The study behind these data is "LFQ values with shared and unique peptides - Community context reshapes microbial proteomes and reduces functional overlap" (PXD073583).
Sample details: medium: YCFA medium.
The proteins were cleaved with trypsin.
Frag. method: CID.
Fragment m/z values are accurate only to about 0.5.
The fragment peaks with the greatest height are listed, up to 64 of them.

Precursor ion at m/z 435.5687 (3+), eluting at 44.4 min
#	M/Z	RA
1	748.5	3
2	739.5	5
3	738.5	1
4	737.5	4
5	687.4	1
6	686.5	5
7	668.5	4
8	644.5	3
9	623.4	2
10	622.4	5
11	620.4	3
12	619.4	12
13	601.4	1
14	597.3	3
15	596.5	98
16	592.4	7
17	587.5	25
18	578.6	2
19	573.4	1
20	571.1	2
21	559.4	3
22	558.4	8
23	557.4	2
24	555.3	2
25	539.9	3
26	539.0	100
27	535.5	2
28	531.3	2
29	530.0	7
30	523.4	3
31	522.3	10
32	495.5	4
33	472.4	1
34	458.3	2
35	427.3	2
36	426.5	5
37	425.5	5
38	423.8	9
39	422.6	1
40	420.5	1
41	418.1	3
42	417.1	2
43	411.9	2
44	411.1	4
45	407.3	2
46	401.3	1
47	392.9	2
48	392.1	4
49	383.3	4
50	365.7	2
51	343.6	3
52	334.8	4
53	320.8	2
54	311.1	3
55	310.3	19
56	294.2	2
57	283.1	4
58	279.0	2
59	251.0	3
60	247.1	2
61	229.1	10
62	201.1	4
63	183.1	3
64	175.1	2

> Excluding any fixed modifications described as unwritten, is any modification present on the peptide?
No reportable modification.

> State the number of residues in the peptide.
11 amino acid residues.

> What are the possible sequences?
IDSLKEPPMFK [99%]

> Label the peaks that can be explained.
- 539.0: y9 2+
- 596.5: y10 2+
- 587.5: y10-H2O 2+
- 310.3: y5 2+
- 619.4: y5
- 229.1: b2
- 522.3: y4
- 686.5: b6
- 201.1: a2
- 495.5: y8 2+
- 620.4: y5 M+1
- 748.5: y6
- 523.4: y4 M+1
- 557.4: b5
- 294.2: y2
- 687.4: b6 M+1

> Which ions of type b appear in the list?
b2, b5 and b6.

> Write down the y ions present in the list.
y2, y4, y5, y6, y8, y9 and y10.

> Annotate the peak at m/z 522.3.
Assignment for m/z 522.3: y4, i.e. the last 4 residues (PMFK), charge 1+.

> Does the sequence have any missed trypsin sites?
Missed cleavages: 1; C-terminal to K5.